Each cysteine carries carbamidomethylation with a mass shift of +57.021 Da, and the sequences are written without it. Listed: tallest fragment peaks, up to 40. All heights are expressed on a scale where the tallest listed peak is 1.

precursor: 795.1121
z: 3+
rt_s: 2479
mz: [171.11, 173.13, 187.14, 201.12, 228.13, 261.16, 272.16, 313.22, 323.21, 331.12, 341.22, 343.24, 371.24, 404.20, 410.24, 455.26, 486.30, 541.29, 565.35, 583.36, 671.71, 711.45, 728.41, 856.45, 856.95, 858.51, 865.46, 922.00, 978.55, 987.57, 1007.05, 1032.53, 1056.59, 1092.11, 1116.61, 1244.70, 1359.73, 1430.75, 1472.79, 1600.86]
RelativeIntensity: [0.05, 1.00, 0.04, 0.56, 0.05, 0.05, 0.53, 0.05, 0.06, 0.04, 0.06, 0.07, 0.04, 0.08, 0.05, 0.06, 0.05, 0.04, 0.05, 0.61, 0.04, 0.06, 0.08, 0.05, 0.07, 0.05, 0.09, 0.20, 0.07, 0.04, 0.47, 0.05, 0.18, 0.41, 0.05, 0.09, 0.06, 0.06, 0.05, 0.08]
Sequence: TVAVGIIQEIDKEEFKPPKGGK
Conf.: firm
Modifications: none
Mass error: -0.6 ppm
Bond coverage: 15 of 21
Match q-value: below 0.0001
Fragment annotation: a2+ = 173.13; y6+ = 583.36; b2+ = 201.12; b3+ = 272.16; y18++ = 1007.05; y20++ = 1092.11; y16++ = 922.00; y19++ = 1056.59; y15++ = 865.46; y11+ = 1244.70; y20+++ = 728.41; y17++ = 978.55; y15-NH3++ = 856.95; int(AVGI) = 341.22; y7+ = 711.45; int(KPP) = 323.21; y12+ = 1359.73; int(VA) = 171.11; y10+ = 1116.61; int(AVG) = 228.13; b5-H2O+ = 410.24; y8+ = 858.51; y15-H2O++ = 856.45; y5+ = 486.30; y3+ = 261.16; y4-H2O+ = 371.24; y9+ = 987.57

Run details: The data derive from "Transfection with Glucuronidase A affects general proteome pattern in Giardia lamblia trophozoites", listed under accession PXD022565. The origin of the sample is Giardia duodenalis assemblage B. Cleavage enzyme: trypsin. Data were collected with HCD fragmentation on Q Exactive HF.